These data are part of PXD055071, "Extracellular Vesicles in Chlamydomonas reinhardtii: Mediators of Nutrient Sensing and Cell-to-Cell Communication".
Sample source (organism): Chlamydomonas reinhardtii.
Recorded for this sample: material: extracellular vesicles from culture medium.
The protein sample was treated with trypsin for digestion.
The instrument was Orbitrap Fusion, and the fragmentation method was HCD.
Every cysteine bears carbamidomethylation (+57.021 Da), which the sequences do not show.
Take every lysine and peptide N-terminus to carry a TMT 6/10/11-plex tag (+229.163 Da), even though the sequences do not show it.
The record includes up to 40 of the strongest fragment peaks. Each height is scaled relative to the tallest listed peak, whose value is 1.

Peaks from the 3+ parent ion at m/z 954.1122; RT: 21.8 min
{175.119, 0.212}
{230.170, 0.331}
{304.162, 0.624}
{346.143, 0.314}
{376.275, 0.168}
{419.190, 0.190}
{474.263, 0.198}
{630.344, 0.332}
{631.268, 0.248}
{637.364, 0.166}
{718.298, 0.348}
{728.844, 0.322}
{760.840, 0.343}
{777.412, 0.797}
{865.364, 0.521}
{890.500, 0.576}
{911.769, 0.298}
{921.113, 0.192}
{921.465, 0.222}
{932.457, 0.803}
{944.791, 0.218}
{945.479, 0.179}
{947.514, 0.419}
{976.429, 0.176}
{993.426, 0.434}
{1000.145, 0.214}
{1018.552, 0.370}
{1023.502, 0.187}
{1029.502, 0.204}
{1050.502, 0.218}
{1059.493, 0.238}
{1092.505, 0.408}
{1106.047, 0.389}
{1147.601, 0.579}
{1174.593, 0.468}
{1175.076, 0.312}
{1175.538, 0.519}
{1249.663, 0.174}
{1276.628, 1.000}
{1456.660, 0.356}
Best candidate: QANSFLGAEEPM[Oxidation]M[Oxidation]TVQFSPDDER
Confidence in the match: 90%
PTMs: oxidation on M12 and oxidation on M13; Error: +8.9 ppm; Intensity explained: 55%; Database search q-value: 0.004; Protein: Ion transport domain-containing protein (CHLRE_10g434600v5, A0A2K3DA34); Protein positions: 475-497; Organism: Chlamydomonas reinhardtii; Neutral mass: 2859.315 Da; Order not fixed by the main ion series: Q1-S4, P11-T14, P19-D20
Matched peaks: y1 175.119, intact tag 230.170, y2 304.162, y3 419.190, b4 630.344, y5 631.268, y6 718.298, b5 777.412, y7 865.364, b6 890.500, b7 947.514, y8 993.426, b8 1018.552, y9 1092.505, b9 1147.601, y10-H2O 1175.538, b10 1276.628